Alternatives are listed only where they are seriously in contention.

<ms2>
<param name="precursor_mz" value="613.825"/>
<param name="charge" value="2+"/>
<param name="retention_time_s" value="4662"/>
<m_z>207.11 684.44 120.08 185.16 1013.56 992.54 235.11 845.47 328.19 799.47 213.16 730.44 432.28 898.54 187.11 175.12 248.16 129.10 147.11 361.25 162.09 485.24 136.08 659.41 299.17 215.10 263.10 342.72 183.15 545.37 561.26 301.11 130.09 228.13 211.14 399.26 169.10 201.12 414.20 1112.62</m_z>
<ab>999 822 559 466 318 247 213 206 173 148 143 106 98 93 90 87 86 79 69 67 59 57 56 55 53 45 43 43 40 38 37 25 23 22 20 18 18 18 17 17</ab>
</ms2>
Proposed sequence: SFFDANLALTK (confidence 99%)
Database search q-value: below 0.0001
Observed mass: 1225.635 Da
Order not fixed by the main ion series: S1-F2
Assigned peaks: immonium F at 120.08; y1-H2O at 129.10; y1-NH3 at 130.09; y1 at 147.11; a2 at 207.11; int(NL) at 228.13; b2 at 235.11; y2 at 248.16; int(FD) at 263.10; int(ANL) at 299.17; int(DAN) at 301.11; y3 at 361.25; int(LALT) at 399.26; int(DANL) at 414.20; y4 at 432.28; y5 at 545.37; y6 at 659.41; y7 at 730.44; y8 at 845.47; y9 at 992.54
Further peaks fit a co-eluting peptide: LVDVDPLISVR (2+), giving y1 at 175.12; b2 at 213.16; b3 at 328.19; y6 at 684.44; y7 at 799.47; y9 at 1013.56

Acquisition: This sample is of Solanum lycopersicum origin. Sample details: strain: Micro-Tom; material: stamens from 10 mm floral buds. Proteins were cut into peptides with trypsin. The instrument used was Q Exactive.